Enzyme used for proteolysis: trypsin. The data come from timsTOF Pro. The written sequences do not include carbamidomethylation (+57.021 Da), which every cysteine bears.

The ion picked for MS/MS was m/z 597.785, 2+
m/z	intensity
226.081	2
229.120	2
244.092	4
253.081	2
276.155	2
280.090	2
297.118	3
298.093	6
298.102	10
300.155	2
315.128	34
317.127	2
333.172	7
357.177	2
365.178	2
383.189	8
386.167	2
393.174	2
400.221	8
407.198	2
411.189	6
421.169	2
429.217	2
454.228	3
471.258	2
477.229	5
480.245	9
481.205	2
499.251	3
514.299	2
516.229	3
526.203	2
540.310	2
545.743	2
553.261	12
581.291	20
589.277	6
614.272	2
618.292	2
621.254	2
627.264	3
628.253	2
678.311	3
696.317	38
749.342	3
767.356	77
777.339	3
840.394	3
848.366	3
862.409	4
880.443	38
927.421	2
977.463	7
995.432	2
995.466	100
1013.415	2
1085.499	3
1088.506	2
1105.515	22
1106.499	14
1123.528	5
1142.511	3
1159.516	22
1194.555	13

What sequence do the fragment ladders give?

With a charge of 2+, the precursor at m/z 597.785 amounts to 1193.555 Da as a neutral molecule.

y series | from C-terminus | start H2O + H+ (19.018):
y2 276.155: +257.137 = a gap that could be E + K, or R + T
y3 333.172: +57.017 = G
y4 480.245: +147.073 = F
y5 581.291: +101.046 = T
y6 696.317: +115.026 = D
y7 767.356: +71.039 = A
y8 880.443: +113.087 = L/I
y9 995.466: +115.023 = D
y10 1123.528: +128.062 = Q
Difference between MH+ and the last y ion: 71.03 = A

Series: b; read from: N-terminus; start: a proton (1.007):
b ion 315.128: +314.121 = a gap that could be Q + W
b ion 499.251: +184.123 = a gap that could be A + L/I
b ion 614.272: +115.021 = D

Combined: AQDLADTFG(257.137 Da). These steps give only the mass of each gap. Mass does not tell L from I, so L stands for either.

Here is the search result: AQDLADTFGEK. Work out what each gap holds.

The gap of 257.137 is EK, calculated 257.138.
Its calculated mass is 1193.556 Da, and the precursor gives 1193.555.

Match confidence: near certain, 99%
What each peak is: 276.155 [y2], 333.172 [y3], 480.245 [y4], 581.291 [y5], 696.317 [y6], 767.356 [y7], 880.443 [y8], 995.466 [y9], 1123.528 [y10], 315.128 [b3], 499.251 [b5], 614.272 [b6], 678.311 [y6-H2O], 749.342 [y7-H2O], 977.463 [y9-H2O], 1105.515 [y10-H2O], 1106.499 [y10-NH3], 553.261 [y10-H2O++], 297.118 [b3-H2O], 298.102 [b3-NH3], 411.189 [b4-NH3], 471.258 [a5], 589.277 [precursor-NH3++], 1194.555 [precursor], 229.120 [int. DL], 244.092 [int. QD], 300.155 [int. DLA], 357.177 [int. QDL], 421.169 [int. DTFG]